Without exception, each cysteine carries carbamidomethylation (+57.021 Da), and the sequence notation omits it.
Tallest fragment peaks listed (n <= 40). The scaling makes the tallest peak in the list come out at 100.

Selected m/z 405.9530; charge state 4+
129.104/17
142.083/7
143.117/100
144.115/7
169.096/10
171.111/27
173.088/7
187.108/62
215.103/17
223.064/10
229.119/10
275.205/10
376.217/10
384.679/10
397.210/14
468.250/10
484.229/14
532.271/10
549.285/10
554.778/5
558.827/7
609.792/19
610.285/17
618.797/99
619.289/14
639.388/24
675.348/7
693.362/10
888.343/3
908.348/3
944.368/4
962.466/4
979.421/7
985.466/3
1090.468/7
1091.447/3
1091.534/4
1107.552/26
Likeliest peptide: GLDVEGDNKSEAMKK [fairly confident]
Chemical formula: C66H113N19O26S
Calculated mass: 1619.7825 Da
Precursor error: +0.3 ppm
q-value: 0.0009
Measured neutral mass: 1619.783 Da
Order not fixed by the main ion series: G1-L2, D3-V4, G6-D7, N8-K9, S10-M13
Labelled peaks: [(275.205, "y(2)"), (693.362, "y(6)"), (468.250, "y(8)++"), (1107.552, "y(10)"), (618.797, "y(11)++"), (484.229, "y(13)+++"), (171.111, "b(2)"), (675.348, "y(6)-H2O"), (609.792, "y(11)-H2O++"), (610.285, "y(11)-NH3++"), (143.117, "a(2)"), (187.108, "internal DV-CO"), (215.103, "internal DV"), (229.119, "internal LD")]

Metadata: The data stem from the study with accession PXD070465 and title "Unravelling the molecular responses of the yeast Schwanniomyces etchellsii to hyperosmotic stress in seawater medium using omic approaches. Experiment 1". Digest: trypsin. The experiment used TripleTOF 6600+ as its mass spectrometer.